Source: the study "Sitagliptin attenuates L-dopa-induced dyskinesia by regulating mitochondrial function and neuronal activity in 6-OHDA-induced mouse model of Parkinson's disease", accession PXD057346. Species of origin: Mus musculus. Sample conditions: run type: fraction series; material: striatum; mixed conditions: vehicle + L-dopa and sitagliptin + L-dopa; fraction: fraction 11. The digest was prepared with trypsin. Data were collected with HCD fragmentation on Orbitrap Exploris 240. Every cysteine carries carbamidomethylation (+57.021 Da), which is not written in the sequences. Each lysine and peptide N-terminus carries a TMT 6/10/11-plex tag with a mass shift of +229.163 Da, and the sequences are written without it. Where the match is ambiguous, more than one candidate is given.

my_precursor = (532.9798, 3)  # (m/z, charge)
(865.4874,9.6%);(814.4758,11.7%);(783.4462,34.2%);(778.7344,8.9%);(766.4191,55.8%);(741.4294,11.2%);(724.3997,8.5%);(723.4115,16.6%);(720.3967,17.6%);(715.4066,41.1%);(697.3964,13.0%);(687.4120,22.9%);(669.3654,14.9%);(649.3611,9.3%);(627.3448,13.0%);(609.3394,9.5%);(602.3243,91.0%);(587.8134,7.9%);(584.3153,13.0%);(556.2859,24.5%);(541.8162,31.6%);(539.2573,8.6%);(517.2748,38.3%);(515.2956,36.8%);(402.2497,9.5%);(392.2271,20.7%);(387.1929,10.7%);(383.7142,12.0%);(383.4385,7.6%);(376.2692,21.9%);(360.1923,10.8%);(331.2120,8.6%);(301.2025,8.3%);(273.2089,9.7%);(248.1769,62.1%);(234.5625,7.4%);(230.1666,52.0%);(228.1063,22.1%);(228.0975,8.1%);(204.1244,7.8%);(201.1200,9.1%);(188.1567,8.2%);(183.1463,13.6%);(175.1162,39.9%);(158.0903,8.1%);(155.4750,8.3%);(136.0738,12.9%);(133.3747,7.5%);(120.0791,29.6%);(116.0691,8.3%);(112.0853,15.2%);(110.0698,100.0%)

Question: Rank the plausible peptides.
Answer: AVDSLVPIGRGQR - confident

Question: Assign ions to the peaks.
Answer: 112.0853: immonium R-NH3, 158.0903: y1-NH3, 175.1162: y1, 201.1200: int. SL, 230.1666: cleaved tag, 273.2089: a1, 301.2025: b1, 360.1923: y3, 383.7142: y7-NH3++, 392.2271: y7++, 515.2956: b3, 541.8162: y10++, 556.2859: y5-NH3, 584.3153: b4-H2O, 602.3243: b4, 609.3394: int. PIGRGQ, 669.3654: y6-NH3, 687.4120: a5, 697.3964: b5-H2O, 715.4066: b5, 766.4191: y7-NH3, 783.4462: y7, 814.4758: b6, 865.4874: y8-NH3

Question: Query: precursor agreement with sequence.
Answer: Calculated m/z 532.9843 implies an error of -8.4 ppm.

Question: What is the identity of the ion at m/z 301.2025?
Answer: At m/z 301.2025: b1, corresponding to the first residue (A), charge 1+.

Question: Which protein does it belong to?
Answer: ATP synthase F(1) complex subunit alpha, mitochondrial (Atp5f1a, Q03265), residues 195 to 207 (not unique: other genes encoding it, 1).